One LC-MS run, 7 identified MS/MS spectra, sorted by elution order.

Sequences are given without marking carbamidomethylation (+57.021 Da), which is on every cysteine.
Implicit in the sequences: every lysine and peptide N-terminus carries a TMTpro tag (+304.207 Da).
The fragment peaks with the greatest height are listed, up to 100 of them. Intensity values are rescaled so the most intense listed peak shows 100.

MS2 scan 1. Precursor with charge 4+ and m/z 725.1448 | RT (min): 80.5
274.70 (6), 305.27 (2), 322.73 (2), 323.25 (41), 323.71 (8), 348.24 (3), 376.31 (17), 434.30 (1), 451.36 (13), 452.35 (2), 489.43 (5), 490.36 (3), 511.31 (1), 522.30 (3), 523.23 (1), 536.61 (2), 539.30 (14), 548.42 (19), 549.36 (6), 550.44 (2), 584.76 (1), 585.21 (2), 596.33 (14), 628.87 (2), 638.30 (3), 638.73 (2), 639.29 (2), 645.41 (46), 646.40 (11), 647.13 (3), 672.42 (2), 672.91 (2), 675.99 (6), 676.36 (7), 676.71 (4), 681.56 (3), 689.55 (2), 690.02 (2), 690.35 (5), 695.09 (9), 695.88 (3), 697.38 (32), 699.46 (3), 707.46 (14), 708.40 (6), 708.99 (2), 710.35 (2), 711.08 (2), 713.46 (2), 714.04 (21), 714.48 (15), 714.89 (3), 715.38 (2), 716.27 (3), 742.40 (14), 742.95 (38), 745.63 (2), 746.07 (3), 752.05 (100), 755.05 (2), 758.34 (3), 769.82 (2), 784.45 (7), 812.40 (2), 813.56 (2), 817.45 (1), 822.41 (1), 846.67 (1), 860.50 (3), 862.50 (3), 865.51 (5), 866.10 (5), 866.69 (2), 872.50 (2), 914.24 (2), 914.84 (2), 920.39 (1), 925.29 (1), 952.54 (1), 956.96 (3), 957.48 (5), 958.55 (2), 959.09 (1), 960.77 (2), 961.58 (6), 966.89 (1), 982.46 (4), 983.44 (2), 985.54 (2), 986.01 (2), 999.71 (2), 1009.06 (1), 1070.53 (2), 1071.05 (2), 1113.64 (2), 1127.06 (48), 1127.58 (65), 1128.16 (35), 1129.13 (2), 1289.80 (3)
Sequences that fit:
1) EEFGGSAWSQVVHGHLGGLPPK | 99%
Share of listed intensity explained: 42% | Bonds covered: 9 of 21 | Protein's organism: Streptomyces formicae | Neutral mass: 2896.550 Da
Identified fragments: 451.36 [y1], 548.42 [y2], 645.41 [y3], 323.25 [y3++], 872.50 [y6], 865.51 [y14++], 982.46 [b7], 956.96 [b15++], 695.09 [b17+++], 1070.53 [b18++], 714.04 [b18+++], 1127.06 [b19++], 752.05 [b19+++], 452.35 [y1 iso1], 549.36 [y2 iso1], 646.40 [y3 iso1], 983.44 [b7 iso1]

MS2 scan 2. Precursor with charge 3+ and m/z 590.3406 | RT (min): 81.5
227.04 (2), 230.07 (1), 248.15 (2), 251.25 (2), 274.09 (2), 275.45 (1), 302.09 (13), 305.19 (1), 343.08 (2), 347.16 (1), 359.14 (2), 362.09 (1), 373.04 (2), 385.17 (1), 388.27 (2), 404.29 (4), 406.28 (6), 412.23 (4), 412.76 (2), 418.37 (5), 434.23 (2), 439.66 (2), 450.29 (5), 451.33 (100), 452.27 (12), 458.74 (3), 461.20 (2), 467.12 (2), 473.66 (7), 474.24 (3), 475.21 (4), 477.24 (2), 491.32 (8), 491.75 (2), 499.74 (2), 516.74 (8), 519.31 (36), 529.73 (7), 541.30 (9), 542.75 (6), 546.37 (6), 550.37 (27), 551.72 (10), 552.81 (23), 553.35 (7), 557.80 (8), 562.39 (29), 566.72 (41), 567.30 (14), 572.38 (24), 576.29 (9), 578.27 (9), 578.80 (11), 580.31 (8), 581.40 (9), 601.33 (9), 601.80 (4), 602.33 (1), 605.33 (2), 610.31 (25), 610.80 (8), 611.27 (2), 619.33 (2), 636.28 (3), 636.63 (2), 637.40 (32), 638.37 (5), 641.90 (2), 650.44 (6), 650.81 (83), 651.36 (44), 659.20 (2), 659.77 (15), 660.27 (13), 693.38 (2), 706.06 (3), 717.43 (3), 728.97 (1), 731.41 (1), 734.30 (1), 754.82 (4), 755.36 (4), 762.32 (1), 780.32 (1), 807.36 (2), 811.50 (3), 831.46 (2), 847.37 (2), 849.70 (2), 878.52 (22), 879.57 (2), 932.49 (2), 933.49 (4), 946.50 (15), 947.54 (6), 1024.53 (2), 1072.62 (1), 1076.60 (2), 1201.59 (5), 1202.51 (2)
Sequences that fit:
1) LGLENDWSVK | 99%
Share of listed intensity explained: 47% | Bonds covered: 7 of 9 | Protein's organism: Streptomyces formicae | Neutral mass: 1768.000 Da
Identified fragments: 451.33 [y1], 550.37 [y2], 637.40 [y3], 412.23 [y4++], 418.37 [b1], 475.21 [b2], 717.43 [b4], 946.50 [b6], 566.72 [b7++], 610.31 [b8++], 659.77 [b9++], 619.33 [y3-H2O], 557.80 [b7-H2O++], 1201.59 [b8-H2O], 601.33 [b8-H2O++], 650.81 [b9-H2O++], 452.27 [y1 iso1], 638.37 [y3 iso1], 947.54 [b6 iso1], 1202.51 [b8-H2O iso1]

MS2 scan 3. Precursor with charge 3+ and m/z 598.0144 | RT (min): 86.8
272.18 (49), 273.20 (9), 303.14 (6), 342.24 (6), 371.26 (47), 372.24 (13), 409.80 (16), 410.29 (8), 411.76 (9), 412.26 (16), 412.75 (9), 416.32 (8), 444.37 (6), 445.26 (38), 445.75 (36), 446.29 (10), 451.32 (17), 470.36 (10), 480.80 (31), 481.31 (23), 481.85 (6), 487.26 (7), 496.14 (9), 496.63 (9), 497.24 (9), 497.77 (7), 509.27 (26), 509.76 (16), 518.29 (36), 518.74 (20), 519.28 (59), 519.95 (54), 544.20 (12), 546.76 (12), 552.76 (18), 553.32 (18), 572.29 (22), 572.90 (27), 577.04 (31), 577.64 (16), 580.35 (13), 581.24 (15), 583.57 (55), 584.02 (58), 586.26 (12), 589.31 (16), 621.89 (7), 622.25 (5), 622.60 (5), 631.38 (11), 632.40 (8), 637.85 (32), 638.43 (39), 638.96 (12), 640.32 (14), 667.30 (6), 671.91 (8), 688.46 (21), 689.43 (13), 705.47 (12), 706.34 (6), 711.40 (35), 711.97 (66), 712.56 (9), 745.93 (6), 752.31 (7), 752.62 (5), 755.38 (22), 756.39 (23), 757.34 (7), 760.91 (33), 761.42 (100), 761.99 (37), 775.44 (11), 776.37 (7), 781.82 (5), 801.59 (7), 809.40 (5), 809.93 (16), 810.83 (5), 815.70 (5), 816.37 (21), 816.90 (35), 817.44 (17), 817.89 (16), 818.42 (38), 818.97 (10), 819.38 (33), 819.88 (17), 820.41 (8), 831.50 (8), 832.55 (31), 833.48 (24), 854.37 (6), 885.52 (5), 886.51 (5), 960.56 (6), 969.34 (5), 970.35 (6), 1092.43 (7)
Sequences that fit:
1) AVTEIAAGSGLFVPR | 90%
Share of listed intensity explained: 32% | Bonds covered: 10 of 14 | Protein's organism: Streptomyces formicae | Neutral mass: 1791.021 Da
Identified fragments: 272.18 [y2], 371.26 [y3], 518.29 [y4], 631.38 [y5], 688.46 [y6], 775.44 [y7], 832.55 [y8], 705.47 [b4], 818.42 [b5], 960.56 [b7], 480.80 [b7++], 509.27 [b8++], 552.76 [b9++], 581.24 [b10++], 637.85 [b11++], 711.40 [b12++], 761.42 [b13++], 809.93 [b14++], 885.52 [y9-H2O], 886.51 [y9-NH3], 572.29 [b10-H2O++], 372.24 [y3 iso1], 706.34 [b4 iso1], 776.37 [y7 iso1]

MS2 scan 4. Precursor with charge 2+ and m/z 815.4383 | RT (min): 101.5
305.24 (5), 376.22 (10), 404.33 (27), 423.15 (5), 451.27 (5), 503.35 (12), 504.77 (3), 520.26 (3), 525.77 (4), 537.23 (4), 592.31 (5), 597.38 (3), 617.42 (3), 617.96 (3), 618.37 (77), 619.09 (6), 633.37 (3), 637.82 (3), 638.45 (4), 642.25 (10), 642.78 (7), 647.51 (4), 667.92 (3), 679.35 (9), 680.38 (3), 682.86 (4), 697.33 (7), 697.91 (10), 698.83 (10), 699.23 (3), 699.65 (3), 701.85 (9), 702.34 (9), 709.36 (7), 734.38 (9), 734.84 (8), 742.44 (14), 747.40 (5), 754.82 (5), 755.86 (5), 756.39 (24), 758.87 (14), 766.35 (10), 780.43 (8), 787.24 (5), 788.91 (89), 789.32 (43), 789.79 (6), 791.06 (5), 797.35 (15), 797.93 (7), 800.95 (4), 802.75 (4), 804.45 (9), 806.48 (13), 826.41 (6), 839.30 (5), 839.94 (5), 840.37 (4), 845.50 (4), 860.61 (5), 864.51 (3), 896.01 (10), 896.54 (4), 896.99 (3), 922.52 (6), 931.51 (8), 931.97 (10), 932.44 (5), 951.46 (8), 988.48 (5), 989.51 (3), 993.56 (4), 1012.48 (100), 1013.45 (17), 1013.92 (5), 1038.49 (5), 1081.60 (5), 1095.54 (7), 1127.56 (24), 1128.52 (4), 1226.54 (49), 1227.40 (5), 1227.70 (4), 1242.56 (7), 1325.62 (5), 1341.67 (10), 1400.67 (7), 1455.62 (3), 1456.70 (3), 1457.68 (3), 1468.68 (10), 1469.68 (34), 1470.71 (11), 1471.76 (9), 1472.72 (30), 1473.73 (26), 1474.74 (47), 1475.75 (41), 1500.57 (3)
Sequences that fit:
1) VVDWFSGFVGGR | 99%
Share of listed intensity explained: 35% | Bonds covered: 9 of 11 | Protein's organism: Streptomyces formicae | Neutral mass: 1628.862 Da
Identified fragments: 592.31 [y6], 679.35 [y7], 826.41 [y8], 1012.48 [y9], 1127.56 [y10], 1226.54 [y11], 404.33 [b1], 503.35 [b2], 618.37 [b3], 804.45 [b4], 951.46 [b5], 1038.49 [b6], 1095.54 [b7], 1242.56 [b8], 1341.67 [b9], 376.22 [a1], 806.48 [precursor-H2O++], 680.38 [y7 iso1], 1013.45 [y9 iso1], 1128.52 [y10 iso1], 1227.40 [y11 iso1]

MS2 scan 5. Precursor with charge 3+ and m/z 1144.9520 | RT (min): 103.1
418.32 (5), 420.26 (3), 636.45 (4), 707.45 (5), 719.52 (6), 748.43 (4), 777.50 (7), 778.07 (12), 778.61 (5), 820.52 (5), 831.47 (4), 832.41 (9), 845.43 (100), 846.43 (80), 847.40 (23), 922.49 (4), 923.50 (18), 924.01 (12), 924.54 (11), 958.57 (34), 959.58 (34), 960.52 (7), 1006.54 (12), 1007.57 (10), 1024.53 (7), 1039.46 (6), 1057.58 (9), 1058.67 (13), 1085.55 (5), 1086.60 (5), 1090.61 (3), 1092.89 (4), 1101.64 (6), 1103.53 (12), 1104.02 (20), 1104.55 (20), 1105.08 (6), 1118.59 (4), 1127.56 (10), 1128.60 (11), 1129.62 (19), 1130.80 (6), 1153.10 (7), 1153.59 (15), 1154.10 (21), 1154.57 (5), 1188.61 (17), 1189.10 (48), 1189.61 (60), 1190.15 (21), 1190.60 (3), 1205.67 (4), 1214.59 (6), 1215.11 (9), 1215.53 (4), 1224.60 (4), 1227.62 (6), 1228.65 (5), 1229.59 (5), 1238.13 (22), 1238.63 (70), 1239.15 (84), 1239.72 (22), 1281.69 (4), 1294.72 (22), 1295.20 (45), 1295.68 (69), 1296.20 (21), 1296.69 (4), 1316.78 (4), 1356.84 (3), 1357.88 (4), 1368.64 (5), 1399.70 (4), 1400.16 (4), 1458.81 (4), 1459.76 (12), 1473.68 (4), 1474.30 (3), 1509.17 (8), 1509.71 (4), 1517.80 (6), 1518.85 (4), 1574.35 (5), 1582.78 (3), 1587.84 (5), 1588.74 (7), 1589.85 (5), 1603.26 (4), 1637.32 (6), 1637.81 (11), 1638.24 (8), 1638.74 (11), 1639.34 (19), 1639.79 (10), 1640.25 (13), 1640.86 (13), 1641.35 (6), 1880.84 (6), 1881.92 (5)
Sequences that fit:
1) LAFALADKDYEACEVAVLPPFTDLR | 99%
Share of listed intensity explained: 30% | Bonds covered: 14 of 24 | Protein's organism: Streptomyces formicae | Neutral mass: 3431.834 Da
Identified fragments: 748.43 [y6], 845.43 [y7], 958.57 [y8], 1057.58 [y9], 1128.60 [y10], 1227.62 [y11], 1356.84 [y12], 1587.84 [y14], 418.32 [b1], 636.45 [b3], 707.45 [b4], 820.52 [b5], 1006.54 [b7], 777.50 [b9++], 923.50 [b11++], 1104.02 [b14++], 1153.59 [b15++], 1189.10 [b16++], 1238.63 [b17++], 1294.72 [b18++], 1007.57 [b7 iso1], 1228.65 [y11 iso1]

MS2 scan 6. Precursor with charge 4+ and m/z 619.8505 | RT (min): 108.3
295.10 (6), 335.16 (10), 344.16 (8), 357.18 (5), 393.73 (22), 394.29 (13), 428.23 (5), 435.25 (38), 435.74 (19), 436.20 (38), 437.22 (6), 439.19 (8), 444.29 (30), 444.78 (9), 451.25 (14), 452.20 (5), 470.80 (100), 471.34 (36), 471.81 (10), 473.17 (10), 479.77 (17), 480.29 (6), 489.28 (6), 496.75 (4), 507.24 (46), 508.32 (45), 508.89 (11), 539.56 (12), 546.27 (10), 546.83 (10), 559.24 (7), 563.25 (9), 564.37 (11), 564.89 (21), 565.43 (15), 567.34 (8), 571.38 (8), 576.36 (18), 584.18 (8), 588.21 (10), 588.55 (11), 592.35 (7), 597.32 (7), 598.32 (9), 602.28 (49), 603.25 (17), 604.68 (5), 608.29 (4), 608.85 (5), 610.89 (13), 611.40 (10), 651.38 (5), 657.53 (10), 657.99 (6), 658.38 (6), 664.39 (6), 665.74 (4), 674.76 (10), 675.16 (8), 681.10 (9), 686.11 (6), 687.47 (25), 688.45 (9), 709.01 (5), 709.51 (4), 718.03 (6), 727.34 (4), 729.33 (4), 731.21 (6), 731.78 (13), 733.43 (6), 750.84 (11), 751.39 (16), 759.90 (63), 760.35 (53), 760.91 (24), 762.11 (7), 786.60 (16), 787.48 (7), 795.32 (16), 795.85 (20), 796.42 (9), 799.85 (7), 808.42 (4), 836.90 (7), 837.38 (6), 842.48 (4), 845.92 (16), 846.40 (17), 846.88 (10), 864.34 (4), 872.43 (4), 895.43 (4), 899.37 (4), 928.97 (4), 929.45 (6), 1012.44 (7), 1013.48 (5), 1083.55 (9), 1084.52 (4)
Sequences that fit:
1) ALVVVTAGLDATEAGALLATCR | 99%
Share of listed intensity explained: 28% | Bonds covered: 11 of 21 | Protein's organism: Streptomyces formicae | Neutral mass: 2475.373 Da
Identified fragments: 335.16 [y2], 436.20 [y3], 507.24 [y4], 733.43 [y6], 674.76 [y13++], 759.90 [y15++], 795.32 [y16++], 846.40 [y17++], 895.43 [y18++], 588.55 [b3], 687.47 [b4], 657.99 [b11++], 602.28 [y5-H2O], 471.34 [b2-H2O], 786.60 [b5 or y16-H2O++], 437.22 [y3 iso1], 688.45 [b4 iso1]

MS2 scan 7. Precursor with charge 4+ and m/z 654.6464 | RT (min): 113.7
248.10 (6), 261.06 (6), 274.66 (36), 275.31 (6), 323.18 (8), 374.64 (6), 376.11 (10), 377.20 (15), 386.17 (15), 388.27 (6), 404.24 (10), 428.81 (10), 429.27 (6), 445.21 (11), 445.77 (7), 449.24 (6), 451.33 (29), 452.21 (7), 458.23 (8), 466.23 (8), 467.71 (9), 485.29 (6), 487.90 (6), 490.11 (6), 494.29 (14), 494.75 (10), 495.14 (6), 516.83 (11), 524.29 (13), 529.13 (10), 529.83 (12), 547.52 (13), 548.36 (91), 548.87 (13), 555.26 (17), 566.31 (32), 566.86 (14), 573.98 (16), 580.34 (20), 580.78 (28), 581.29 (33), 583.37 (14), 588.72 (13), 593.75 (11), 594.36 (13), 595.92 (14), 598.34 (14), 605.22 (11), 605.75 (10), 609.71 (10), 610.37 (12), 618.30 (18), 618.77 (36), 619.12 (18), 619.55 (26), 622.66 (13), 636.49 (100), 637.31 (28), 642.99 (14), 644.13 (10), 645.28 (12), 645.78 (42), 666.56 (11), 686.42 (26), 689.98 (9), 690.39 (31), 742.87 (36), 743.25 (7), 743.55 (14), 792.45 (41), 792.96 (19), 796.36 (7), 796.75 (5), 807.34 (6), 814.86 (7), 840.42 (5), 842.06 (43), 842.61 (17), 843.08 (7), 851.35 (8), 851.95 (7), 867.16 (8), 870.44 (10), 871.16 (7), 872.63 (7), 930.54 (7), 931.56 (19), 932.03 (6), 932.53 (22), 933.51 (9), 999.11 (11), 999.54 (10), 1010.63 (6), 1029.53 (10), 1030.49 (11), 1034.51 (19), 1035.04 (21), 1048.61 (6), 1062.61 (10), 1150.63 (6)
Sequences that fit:
1) AQILSGLADVVLVVGADAAPK | 99%
Share of listed intensity explained: 28% | Bonds covered: 9 of 20 | Protein's organism: Streptomyces formicae | Neutral mass: 2614.556 Da
Identified fragments: 451.33 [y1], 548.36 [y2], 274.66 [y2++], 690.39 [y4], 933.51 [y7], 516.83 [y8++], 566.31 [y9++], 686.42 [b11++], 742.87 [b12++], 792.45 [b13++], 842.06 [b14++], 870.44 [b15++], 999.11 [b18++], 1034.51 [b19++], 452.21 [y1 iso1]

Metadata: Organism(s): Streptomyces formicae. Enzyme: trypsin. The instrument in this experiment was Orbitrap Eclipse; ions were fragmented by CID. The fragment scans are low resolution (about ±0.5 m/z).